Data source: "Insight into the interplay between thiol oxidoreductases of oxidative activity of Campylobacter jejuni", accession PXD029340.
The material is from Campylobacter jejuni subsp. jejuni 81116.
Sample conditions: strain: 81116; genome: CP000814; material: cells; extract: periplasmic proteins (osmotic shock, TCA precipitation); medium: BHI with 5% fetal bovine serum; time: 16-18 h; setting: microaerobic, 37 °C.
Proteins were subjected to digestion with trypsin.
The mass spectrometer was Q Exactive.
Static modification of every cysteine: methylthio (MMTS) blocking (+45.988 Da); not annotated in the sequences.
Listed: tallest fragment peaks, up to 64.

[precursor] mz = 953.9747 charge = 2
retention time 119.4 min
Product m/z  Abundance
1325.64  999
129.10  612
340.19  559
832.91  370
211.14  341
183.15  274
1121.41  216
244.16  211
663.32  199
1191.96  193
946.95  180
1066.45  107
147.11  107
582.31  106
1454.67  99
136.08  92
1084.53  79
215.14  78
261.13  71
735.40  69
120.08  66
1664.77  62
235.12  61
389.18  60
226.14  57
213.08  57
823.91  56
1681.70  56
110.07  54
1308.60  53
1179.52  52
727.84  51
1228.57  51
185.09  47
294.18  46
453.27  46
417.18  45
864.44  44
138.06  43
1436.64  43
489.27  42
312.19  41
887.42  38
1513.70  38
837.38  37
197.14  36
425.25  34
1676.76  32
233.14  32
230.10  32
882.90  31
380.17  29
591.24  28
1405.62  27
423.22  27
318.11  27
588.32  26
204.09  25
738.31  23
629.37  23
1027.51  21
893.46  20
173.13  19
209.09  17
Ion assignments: imm F at 120.08, y1-H2O at 129.10, imm Y at 136.08, y1 at 147.11, internal PL-CO at 183.15, internal PL at 211.14, a2 at 215.14, a3 at 312.19, b3 at 340.19, b4 at 453.27, y4 at 489.27, b5 at 582.31, y5 at 588.32, internal PGSGYE at 591.24, y12^2+ at 663.32, y13^2+ at 727.84, y6 at 735.40, y15-H2O^2+ at 823.91, y15^2+ at 832.91, y7 at 864.44, y8 at 1027.51, y9 at 1084.53, y11 at 1228.57, y12-NH3 at 1308.60, y12 at 1325.64, y13 at 1454.67
Proposed sequence: LEPLEPGSGYEFVNDIK
Estimated confidence: high
Mods: none; Calculated mass: 1905.9360 Da; Intensity explained: 67%; Cleavages seen: 12 of 16; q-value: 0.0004; Protein match: Elongation factor G (fusA, A8FKR7); Location: 512-528; Stretches of unproven order: L1-E2, G7-S8, N14-I16